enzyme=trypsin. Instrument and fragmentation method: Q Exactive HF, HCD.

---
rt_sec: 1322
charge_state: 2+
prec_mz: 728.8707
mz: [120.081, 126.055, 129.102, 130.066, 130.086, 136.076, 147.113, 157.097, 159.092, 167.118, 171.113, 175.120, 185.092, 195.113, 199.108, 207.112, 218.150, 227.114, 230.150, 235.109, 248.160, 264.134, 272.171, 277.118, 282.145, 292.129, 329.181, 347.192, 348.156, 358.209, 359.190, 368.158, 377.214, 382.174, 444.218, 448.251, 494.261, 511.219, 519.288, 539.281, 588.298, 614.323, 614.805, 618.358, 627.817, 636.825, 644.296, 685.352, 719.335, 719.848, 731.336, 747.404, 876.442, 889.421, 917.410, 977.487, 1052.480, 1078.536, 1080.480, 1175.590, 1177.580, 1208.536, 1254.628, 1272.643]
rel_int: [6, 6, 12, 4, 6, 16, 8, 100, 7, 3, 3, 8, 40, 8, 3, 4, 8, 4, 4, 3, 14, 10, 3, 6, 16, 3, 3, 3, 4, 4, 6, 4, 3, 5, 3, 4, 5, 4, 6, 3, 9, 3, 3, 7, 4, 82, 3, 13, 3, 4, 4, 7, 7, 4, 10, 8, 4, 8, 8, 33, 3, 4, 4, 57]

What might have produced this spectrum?
- SPPPTTEEVAATTR: 99%

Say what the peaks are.
175.120: y1 | 377.214: y3 | 448.251: y4 | 519.288: y5 | 618.358: y6 | 747.404: y7 | 876.442: y8 | 977.487: y9 | 1078.536: y10 | 1175.590: y11 | 588.298: y11++ | 1272.643: y12 | 636.825: y12++ | 685.352: y13++ | 185.092: b2 | 282.145: b3 | 1254.628: y12-H2O | 627.817: y12-H2O++ | 264.134: b3-H2O | 157.097: a2 | 167.118: internal PP-CO | 171.113: internal VA | 195.113: internal PP | 199.108: internal PT | 494.261: internal PPPTT